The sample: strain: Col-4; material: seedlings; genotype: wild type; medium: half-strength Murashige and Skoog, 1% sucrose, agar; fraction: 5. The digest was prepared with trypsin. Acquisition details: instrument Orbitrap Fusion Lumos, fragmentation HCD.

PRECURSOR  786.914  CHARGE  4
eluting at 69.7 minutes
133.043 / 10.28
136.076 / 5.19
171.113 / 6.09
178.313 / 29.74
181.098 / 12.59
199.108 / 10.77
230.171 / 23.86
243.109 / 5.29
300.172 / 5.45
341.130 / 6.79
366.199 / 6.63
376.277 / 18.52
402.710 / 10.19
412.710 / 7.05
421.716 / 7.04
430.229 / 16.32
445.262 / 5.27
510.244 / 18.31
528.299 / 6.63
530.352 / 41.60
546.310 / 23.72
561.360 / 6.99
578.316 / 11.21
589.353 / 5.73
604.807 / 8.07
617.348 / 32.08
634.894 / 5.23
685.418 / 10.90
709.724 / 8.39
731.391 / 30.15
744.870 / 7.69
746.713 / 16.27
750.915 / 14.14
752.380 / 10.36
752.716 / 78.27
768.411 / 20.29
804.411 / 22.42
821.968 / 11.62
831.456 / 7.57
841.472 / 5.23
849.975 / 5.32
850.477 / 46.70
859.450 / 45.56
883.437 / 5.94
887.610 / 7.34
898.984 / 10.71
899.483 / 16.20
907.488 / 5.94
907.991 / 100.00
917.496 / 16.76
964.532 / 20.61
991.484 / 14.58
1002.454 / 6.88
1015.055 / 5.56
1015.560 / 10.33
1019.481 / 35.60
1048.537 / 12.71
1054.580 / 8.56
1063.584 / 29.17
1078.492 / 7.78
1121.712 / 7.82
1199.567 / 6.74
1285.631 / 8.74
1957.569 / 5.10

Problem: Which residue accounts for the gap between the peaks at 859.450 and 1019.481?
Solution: The distance between the peaks is 160.031, which fits the residue mass of cysteine (C) with carbamidomethylation, 160.031.

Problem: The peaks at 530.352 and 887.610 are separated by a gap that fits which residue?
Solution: Gap: 357.258 | Match: lysine (K) with a TMT 6/10/11-plex tag | Residue mass: 357.258

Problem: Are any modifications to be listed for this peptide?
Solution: Yes. What should be reported: a TMT 6/10/11-plex tag on the N-terminus, carbamidomethylation on C8, a TMT 6/10/11-plex tag on K21 and a TMT 6/10/11-plex tag on K24.

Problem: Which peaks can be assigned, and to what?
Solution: y1 +K(tmt) = 376.277, y3 +PG = 530.352, y4 +K(tmt) = 887.610, y6 +SF = 1121.712, y6++ = 561.360, y7++ +F = 634.894, y8++ +T = 685.418, y11++ +GSE = 821.968, y12++ +G = 850.477, y13++ +D = 907.991, y14++ +I = 964.532, y15++ +T = 1015.055, y16++ +P = 1063.584, b3 +(tmt)-GTG = 445.262, b4 +T = 546.310, b5 +A = 617.348, b6 +N = 731.391, b7 +Q = 859.450, b8 +C(cam) = 1019.481, y12-H2O++ = 841.472, y13-H2O++ = 898.984, y13-NH3++ = 899.483, y16-H2O++ = 1054.580, b4-H2O = 528.299, b8-NH3 = 1002.454, b10-H2O = 1199.567, a5 = 589.353, a7 = 831.456, a8 = 991.484, int(PT-CO) = 171.113, int(PT-H2O) = 181.098, int(PT) = 199.108, int(NQ) = 243.109, immonium C(cam) = 133.043, cleaved tag = 230.171, y15++ isotope = 1015.560

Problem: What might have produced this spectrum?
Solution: (tmt)-GTGTANQC(cam)PTIDGGSETFSFK(tmt)PGK(tmt)
Match confidence: 99%

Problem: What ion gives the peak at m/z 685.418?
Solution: The m/z 685.418 peak is y8++, meaning the last 8 residues (TFSFKPGK), charge 2+.